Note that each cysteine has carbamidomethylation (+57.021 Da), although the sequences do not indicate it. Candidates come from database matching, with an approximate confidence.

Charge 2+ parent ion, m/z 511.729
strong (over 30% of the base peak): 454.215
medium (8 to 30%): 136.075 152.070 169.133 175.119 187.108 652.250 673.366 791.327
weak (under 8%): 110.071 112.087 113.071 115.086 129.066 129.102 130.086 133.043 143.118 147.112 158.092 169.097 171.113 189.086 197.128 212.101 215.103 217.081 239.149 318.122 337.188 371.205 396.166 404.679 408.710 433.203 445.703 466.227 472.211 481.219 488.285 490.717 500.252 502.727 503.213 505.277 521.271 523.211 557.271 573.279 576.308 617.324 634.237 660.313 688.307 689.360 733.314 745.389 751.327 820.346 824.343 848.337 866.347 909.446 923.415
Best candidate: DVREGMCR
Probability correct: 0.99
Modifications: only the fixed ones
Formula: C38H67N15O14S2
Calculated mass: 1021.4433 Da
Explained intensity: 60%
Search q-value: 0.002
Measured neutral mass: 1021.443 Da
Matched peaks:
* 175.119 = y1
* 523.211 = y4
* 652.250 = y5
* 404.679 = y6^2
* 454.215 = y7^2
* 215.103 = b2
* 371.205 = b3
* 500.252 = b4
* 557.271 = b5
* 688.307 = b6
* 848.337 = b7
* 158.092 = y1-17
* 318.122 = y2-17
* 634.237 = y5-18
* 791.327 = y6-17
* 396.166 = y6-17^2
* 445.703 = y7-17^2
* 187.108 = a2
* 660.313 = a6
* 820.346 = a7
* 502.727 = precursor-18^2
* 503.213 = precursor-17^2
* 112.087 = imm. R-17
* 133.043 = imm. C(cam)

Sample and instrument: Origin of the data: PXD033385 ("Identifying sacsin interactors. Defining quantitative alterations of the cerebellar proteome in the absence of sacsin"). Organisms in this study: Homo sapiens and Mus musculus. Sample details: strain: C57BL/6; material: cerebellum; genotype: wild type; extract: whole tissue lysate (8 M urea); method: Orbitrap Exploris 480. Enzyme used for proteolysis: trypsin. Ions fragmented via HCD.